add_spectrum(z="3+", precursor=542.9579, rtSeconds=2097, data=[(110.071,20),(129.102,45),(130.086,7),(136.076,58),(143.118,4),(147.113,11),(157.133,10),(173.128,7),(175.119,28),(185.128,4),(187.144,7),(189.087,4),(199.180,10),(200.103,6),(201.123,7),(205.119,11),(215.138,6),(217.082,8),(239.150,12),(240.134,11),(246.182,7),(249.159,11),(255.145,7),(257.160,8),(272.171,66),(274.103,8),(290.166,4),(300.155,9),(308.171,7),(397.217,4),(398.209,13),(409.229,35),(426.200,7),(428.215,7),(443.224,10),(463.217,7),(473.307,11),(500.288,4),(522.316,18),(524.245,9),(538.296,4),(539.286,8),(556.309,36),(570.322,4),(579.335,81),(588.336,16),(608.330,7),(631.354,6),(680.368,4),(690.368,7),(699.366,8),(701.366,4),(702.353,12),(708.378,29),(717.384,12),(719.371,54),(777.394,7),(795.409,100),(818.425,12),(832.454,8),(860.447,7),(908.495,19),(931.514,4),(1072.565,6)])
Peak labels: 175.119 [y1+ +R], 272.171 [y2+ +P], 409.229 [y3+ +H], 205.119 [y3++], 522.316 [y4+ +L], 579.335 [y5+ +G], 708.378 [y6+ +E], 795.409 [y7+ +S], 398.209 [y7++], 908.495 [y8+ +I], 257.160 [b2+ +KQ], 443.224 [b4+ +AD], 556.309 [b5+ +L], 719.371 [b6+ +Y], 832.454 [b7+ +I], 255.145 [y2-NH3+], 690.368 [y6-H2O+], 777.394 [y7-H2O+], 239.150 [b2-H2O+], 240.134 [b2-NH3+], 426.200 [b4-NH3+], 538.296 [b5-H2O+], 539.286 [b5-NH3+], 701.366 [b6-H2O+], 173.128 [internal IS-CO], 189.087 [internal SE-CO], 200.103 [internal QA], 201.123 [internal IS], 217.082 [internal SE], 274.103 [internal SEG], 300.155 [internal ADL], 308.171 [internal GLH], 428.215 [internal QADL], 463.217 [internal ADLY], 110.071 [immonium H], 136.076 [immonium Y]
Top hit: KQADLYISEGLHPR (0.99)
Modified residues: none
Chemical formula: C72H115N21O22
Matched intensity: 75%
Bonds covered: 11 of 13
Observed mass: 1625.852 Da
Residues the ladder does not order: K1-Q2, A3-D4

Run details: Species sampled: Homo sapiens. Fragmentation technique: HCD.